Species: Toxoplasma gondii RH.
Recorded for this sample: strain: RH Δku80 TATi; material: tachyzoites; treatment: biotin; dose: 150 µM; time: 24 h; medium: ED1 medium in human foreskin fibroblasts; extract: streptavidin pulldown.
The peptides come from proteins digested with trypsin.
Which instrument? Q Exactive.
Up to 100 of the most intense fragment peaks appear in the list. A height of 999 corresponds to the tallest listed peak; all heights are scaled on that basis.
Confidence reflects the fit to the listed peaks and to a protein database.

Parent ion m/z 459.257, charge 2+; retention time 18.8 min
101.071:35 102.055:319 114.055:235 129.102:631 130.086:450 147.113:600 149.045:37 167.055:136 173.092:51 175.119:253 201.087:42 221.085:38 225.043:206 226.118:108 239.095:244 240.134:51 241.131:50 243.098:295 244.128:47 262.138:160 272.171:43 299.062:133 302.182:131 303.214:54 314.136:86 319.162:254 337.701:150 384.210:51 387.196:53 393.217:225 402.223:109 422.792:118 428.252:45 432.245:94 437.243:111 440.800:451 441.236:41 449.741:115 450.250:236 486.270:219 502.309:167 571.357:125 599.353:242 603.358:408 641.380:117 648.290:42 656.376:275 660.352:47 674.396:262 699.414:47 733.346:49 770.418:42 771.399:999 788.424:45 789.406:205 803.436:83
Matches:
* TREVLGDK - 99%
Molecular formula: C38H68N12O14
Monoisotopic mass: 916.4978 Da
Matched intensity: 49%
Cleavages seen: 6 of 7
Measured neutral mass: 916.499 Da
Assigned peaks: 771.399 (b7), 129.102 (y1-H2O), 147.113 (y1), 130.086 (y1-NH3), 102.055 (immonium E), 656.376 (b6), 319.162 (y3), 599.353 (b5), 450.250 (prec-H2O^2+), 486.270 (b4), 262.138 (y2), 571.357 (a5), 432.245 (y4), 387.196 (b3), 241.131 (b2-NH3), 244.128 (y2-H2O), 660.352 (y6)